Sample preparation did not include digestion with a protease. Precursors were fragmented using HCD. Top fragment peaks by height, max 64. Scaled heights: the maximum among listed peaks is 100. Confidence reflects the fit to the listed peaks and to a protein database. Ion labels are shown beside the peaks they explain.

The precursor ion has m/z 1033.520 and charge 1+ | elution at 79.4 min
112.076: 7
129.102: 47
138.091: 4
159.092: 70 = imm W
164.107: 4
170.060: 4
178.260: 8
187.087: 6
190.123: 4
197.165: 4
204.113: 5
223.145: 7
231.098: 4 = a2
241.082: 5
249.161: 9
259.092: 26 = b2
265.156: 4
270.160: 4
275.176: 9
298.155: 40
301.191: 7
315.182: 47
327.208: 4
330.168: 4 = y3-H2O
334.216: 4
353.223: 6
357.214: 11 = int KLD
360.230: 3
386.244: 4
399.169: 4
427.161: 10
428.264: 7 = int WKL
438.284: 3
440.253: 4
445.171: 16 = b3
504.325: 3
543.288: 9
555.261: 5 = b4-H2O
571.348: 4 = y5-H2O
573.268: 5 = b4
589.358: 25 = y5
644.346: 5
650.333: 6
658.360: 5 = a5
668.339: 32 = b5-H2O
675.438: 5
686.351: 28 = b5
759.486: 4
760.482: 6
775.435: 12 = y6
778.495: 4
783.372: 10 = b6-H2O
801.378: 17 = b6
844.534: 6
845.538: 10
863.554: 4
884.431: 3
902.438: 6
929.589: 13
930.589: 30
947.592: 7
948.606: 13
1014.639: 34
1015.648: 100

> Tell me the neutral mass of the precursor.
The neutral mass is 1032.513 Da, from (m/z − 1.00728) × 1.

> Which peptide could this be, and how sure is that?
- EEWKLDTL - 0.99

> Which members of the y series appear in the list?
y5 and y6.

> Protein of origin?
Eukaryotic initiation factor 4A-I (EIF4A1, P60842), residues 256 to 263 (shared; other genes: 1).

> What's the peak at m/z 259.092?
At m/z 259.092 the ion is b2, which denotes the first 2 residues (EE), charge 1+.

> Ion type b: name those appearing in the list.
b2, b3, b4, b5 and b6.